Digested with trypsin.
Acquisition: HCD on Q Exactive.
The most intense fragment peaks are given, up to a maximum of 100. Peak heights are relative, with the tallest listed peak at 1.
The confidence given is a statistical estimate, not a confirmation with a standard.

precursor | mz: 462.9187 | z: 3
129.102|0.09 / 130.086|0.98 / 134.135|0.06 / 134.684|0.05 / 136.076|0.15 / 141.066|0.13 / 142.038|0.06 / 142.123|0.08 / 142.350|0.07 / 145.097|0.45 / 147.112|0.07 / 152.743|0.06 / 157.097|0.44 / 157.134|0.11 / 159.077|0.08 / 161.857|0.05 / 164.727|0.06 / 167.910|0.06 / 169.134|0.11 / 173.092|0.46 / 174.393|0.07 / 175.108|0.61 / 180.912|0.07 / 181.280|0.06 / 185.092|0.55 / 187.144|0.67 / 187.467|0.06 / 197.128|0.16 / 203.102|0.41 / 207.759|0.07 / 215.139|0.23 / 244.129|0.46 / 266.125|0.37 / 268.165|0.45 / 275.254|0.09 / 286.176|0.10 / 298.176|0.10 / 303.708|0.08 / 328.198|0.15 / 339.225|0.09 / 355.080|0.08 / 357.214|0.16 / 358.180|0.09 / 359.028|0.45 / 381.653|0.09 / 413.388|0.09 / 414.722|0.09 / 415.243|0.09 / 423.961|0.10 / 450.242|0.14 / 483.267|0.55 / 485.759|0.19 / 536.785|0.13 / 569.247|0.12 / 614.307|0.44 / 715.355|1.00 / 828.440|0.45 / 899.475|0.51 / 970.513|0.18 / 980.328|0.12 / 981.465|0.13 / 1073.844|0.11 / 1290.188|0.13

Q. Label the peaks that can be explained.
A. y1 +K at 147.112, y4 +HQA at 483.267, y5 +M at 614.307, y6 +T at 715.355, y6++ at 358.180, y7 +I at 828.440, y7++ at 414.722, y8 +A at 899.475, y8++ at 450.242, y9 +A at 970.513, y9++ at 485.759, b2 +TT at 203.102, y1-H2O at 129.102, y1-NH3 at 130.086, y3-H2O at 328.198, b2-H2O at 185.092, b3-H2O at 298.176, a2 at 175.108, int TA-CO at 145.097, int TA at 173.092, int TL-CO at 187.144, int TL-H2O at 197.128, int TL at 215.139, int TAA at 244.129, int HQ at 266.125, int LTA-H2O at 268.165, int LTA at 286.176, int LTAA at 357.214

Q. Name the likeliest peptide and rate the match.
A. TTLTAAITMHQAK
Confidence in the match: very high

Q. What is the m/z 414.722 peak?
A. The ion y7++ accounts for m/z 414.722: the last 7 residues (ITMHQAK), charge 2+.

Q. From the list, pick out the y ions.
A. y1, y4, y5, y6, y7, y8 and y9.